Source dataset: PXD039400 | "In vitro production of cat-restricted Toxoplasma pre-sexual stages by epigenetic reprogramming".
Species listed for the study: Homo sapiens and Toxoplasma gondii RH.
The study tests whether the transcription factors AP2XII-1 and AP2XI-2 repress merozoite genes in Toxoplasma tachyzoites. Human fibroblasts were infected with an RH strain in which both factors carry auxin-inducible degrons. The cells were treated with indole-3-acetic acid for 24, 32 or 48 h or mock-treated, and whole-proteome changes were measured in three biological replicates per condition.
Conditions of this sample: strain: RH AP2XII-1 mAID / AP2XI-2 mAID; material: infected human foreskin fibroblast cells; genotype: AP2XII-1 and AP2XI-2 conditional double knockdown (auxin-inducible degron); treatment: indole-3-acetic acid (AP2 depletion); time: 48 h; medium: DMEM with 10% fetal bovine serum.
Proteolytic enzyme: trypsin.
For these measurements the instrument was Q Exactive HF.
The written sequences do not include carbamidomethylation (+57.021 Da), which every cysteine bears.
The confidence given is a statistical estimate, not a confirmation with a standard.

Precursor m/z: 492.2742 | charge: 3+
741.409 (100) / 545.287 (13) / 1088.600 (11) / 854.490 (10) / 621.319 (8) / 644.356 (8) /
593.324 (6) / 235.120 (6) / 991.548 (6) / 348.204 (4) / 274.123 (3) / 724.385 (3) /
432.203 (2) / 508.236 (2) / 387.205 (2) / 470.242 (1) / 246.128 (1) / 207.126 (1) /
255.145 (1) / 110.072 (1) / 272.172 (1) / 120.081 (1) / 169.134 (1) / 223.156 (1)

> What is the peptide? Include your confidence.
LCLPHIPVLCPR
Probability: 99%

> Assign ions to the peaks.
y2 272.172
y3 432.203
y4 545.287
y5 644.356
y6 741.409
y7 854.490
y8 991.548
y9 1088.600
b2 274.123
b3 387.205
b5 621.319
y2-NH3 255.145
y6-NH3 724.385
a2 246.128
a5 593.324
PH-CO internal 207.126
PH internal 235.120
LPH internal 348.204
PVLC internal 470.242
CLPH internal 508.236
imm. H 110.072

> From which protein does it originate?
Putative minor histocompatibility antigen h13 (BN1205_060080, B9Q7C9, Toxoplasma gondii), residues 156 to 167.

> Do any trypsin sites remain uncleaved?
No, none.

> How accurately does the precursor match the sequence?
Error +4.0 ppm vs. calculated m/z 492.2722.